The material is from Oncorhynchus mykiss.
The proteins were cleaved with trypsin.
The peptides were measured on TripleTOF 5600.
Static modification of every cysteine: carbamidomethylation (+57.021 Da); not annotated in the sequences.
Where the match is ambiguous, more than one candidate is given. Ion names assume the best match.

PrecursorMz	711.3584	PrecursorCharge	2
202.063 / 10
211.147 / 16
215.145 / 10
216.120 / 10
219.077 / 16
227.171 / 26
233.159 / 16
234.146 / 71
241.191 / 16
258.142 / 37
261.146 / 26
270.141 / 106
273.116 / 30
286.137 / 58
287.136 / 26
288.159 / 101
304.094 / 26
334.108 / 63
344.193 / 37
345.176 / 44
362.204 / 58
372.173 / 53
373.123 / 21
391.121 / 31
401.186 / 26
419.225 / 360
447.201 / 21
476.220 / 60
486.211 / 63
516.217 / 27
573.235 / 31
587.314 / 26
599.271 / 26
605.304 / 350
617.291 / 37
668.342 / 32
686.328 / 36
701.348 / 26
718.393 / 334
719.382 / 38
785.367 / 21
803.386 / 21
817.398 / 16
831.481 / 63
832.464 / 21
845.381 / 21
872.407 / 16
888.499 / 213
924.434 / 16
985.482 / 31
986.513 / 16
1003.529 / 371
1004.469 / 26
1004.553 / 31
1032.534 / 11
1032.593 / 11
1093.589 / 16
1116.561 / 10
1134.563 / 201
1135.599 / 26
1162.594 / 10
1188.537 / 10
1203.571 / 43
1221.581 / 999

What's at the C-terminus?
Lysine [K].

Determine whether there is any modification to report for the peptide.
No, none.

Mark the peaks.
y2 = 234.146; y3 = 362.204; y4 = 419.225; y5 = 605.304; y6 = 718.393; y7 = 831.481; y8 = 888.499; y9 = 1003.529; y10 = 1134.563; y11 = 1221.581; b3 = 288.159; b8 = 817.398; y3-H2O = 344.193; y3-NH3 = 345.176; y6-NH3 = 701.348; y9-NH3 = 986.513; y10-H2O = 1116.561; y11-H2O = 1203.571; b3-H2O = 270.141; b4-H2O = 401.186; b5-H2O = 516.217; b6-H2O = 573.235; b7-H2O = 686.328; b9-H2O = 985.482; int SMD = 334.108

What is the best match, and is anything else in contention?
SISMDGLLWGQSK (confidence 0.99)

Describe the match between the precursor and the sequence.
Taking 711.3583 as the calculated m/z, the error equals +0.1 ppm.